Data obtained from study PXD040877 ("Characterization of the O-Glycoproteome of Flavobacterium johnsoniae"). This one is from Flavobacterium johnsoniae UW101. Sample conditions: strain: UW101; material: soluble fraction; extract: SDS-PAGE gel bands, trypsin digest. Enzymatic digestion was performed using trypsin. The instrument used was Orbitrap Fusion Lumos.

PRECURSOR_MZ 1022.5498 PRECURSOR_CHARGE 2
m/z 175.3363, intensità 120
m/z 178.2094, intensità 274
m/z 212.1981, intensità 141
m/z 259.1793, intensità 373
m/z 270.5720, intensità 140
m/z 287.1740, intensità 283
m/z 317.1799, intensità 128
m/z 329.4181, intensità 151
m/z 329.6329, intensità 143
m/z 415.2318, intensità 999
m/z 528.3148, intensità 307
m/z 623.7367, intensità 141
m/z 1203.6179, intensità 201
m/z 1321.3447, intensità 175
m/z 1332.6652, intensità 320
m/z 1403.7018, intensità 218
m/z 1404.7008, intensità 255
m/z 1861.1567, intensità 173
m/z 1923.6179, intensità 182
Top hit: (+26)-IFQLLAESNSLSIALENR (prob. 0.40); alternatively anything else (prob. 0.60)
Precursor neutral mass: 2043.085 Da
Fragment annotation: y11 1203.6179 | y12 1332.6652 | y13 1403.7018 | b2 287.1740 | b3 415.2318 | b4 528.3148 | a2 259.1793 | y13 iso1 1404.7008